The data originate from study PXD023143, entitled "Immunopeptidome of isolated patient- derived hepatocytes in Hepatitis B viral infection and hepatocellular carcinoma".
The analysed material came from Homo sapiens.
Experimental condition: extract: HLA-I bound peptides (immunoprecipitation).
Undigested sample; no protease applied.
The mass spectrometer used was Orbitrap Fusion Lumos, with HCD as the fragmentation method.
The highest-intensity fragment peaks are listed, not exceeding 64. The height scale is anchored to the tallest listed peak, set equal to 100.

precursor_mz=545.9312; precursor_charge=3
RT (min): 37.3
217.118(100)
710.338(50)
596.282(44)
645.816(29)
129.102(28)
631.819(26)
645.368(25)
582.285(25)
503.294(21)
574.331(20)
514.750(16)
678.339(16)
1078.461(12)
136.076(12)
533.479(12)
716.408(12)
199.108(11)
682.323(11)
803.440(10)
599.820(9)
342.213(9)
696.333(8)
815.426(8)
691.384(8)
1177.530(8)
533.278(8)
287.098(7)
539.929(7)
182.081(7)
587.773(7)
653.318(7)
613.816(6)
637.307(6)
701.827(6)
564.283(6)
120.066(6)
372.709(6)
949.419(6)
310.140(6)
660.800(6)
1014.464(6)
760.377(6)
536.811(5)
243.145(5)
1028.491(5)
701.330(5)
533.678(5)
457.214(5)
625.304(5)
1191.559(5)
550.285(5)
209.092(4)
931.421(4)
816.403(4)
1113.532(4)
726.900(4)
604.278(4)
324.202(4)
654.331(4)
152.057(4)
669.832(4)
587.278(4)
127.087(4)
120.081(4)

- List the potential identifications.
  GGKVM(+15.99)DRPGNYVEPT
Assignment confidence: 0.99
Not ruled out: -

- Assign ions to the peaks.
  120.066 = y1; 217.118 = y2; 243.145 = b3; 342.213 = b4; 604.278 = b6; 760.377 = b7; 1028.491 = b10; 514.750 = b10++; 1191.559 = b11; 596.282 = b11++; 645.816 = b12++; 710.338 = b13++; 199.108 = y2-H2O; 324.202 = b4-H2O; 587.278 = b11-H2O++; 587.773 = b11-NH3++; 637.307 = b12-NH3++; 701.330 = b13-H2O++; 701.827 = b13-NH3++; 539.929 = precursor-H2O+++; 136.076 = imm. Y

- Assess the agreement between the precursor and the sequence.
  We calculate m/z 545.9314, so the error is -0.3 ppm.

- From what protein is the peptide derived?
  Alpha-aminoadipic semialdehyde dehydrogenase (ALDH7A1, P49419), residues 398 to 412.

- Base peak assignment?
  It is y2 at m/z 217.118: the last 2 residues (PT), charge 1+.